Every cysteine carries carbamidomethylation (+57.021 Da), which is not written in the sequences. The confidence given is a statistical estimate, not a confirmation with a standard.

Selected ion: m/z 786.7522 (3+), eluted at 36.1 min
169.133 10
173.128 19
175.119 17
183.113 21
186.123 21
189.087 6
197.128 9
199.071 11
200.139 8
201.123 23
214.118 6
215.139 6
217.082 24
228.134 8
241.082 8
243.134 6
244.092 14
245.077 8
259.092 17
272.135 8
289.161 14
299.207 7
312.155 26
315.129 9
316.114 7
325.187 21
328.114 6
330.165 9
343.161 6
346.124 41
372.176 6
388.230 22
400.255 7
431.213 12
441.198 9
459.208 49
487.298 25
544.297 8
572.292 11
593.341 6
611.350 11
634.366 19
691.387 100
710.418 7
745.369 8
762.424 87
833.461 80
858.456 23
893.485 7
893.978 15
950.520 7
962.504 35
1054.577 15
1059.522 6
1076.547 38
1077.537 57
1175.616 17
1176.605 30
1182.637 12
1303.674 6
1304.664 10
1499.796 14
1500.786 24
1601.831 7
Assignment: ISEEIGKTPVQVN(+0.98)EAAGFVVNR (0.85) or ISEEIGKTPVQVNEAAGFVVNR with an M+1 precursor (0.05) or ISEEIGKTPVQ(+0.98)VNEAAGFVVNR (0.05)
Modified residues: deamidation on N13
Elemental formula: C103H168N28O35
Monoisotopic mass: 2357.2227 Da
Bonds covered: 18 of 21
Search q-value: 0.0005
Order not fixed by the main ion series: I1-S2, G6-K7, P9-V10
Assigned peaks under the best match: [(169.133, "internal PV-CO"), (173.128, "a2"), (175.119, "y1"), (183.113, "b2-H2O"), (186.123, "internal GK"), (189.087, "internal SE-CO"), (197.128, "internal PV"), (199.071, "internal SE-H2O"), (200.139, "internal VQ-CO"), (201.123, "b2"), (214.118, "internal VN"), (215.139, "internal EI-CO"), (217.082, "internal SE"), (228.134, "internal VQ"), (241.082, "internal EE-H2O"), (243.134, "internal EI"), (245.077, "internal N(+0.98)E"), (259.092, "internal EE"), (272.135, "y2-NH3"), (289.161, "y2"), (299.207, "internal IGK"), (312.155, "b3-H2O"), (316.114, "internal N(+0.98)EA"), (325.187, "internal PVQ"), (328.114, "internal SEE-H2O"), (330.165, "b3"), (343.161, "internal QVN(+0.98)"), (346.124, "internal SEE"), (372.176, "internal EEI"), (388.230, "y3"), (400.255, "internal IGKT"), (431.213, "a4"), (441.198, "b4-H2O"), (459.208, "b4"), (487.298, "y4"), (544.297, "a5"), (572.292, "b5"), (634.366, "y5"), (691.387, "y6"), (762.424, "y7"), (833.461, "y8"), (858.456, "b8"), (893.978, "y17 2+"), (950.520, "y18 2+"), (962.504, "y9"), (1054.577, "b10"), (1059.522, "y10-H2O"), (1077.537, "y10"), (1176.605, "y11"), (1182.637, "b11"), (1304.664, "y12"), (1500.786, "y14"), (1601.831, "y15")]

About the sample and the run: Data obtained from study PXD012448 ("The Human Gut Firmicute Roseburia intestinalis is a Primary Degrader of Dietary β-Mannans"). The sample under study is from Roseburia intestinalis L1-82. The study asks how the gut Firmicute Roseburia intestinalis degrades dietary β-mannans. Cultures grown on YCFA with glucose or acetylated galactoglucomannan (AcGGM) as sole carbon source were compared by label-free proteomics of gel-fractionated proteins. Mid-exponential cultures; bead-beating lysis, TCA precipitation, SDS-PAGE cut into five slices, in-gel tryptic digestion, C18 ZipTip desalting; nanoLC-MS/MS on Q Exactive; MaxQuant label-free quantification. Sample details: strain: L1-82; genome: PRJNA30005; medium: YCFA with 0.5% glucose; time: mid-exponential phase. Digestion enzyme: trypsin. Instrument: Q Exactive, HCD.